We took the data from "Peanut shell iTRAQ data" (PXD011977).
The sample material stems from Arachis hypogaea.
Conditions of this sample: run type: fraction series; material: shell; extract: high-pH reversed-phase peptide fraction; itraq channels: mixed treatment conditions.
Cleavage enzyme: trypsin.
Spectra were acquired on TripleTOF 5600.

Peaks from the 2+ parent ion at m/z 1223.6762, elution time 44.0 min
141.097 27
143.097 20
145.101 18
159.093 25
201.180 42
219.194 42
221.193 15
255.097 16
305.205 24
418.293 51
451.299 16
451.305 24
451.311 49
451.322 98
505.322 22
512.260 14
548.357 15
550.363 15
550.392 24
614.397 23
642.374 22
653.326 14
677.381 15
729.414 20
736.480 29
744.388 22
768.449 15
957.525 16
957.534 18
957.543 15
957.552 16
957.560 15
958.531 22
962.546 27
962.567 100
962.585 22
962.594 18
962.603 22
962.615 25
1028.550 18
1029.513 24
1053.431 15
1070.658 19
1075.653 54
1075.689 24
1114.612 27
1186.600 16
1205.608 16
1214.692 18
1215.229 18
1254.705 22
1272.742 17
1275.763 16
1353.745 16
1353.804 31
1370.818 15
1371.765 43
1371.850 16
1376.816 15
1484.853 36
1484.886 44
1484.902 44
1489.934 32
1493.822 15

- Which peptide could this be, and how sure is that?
  [iTRAQ8plex]-LSHSIDLTTVLPEWVK[iTRAQ8plex]
Match confidence: 0.99
Lower-ranked matches: none

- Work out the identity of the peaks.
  {"159.093": "immonium W", "418.293": "b(1)", "451.322": "y(1)", "505.322": "b(2)", "550.392": "y(2)", "614.397": "a(3)", "677.381": "b(10)-H2O(2+)", "729.414": "b(4)", "736.480": "y(3)", "957.534": "b(6)", "962.546": "y(14)-H2O(2+)", "962.567": "y(5)", "1075.653": "y(6)", "1214.692": "precursor-H2O(2+)", "1254.705": "b(9)-H2O", "1275.763": "y(8)", "1353.745": "b(10)-H2O", "1371.765": "b(10)", "1376.816": "y(9)", "1484.853": "b(11)"}

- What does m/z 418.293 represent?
  Peak m/z 418.293 -> b(1): the first residue (L), charge 1+.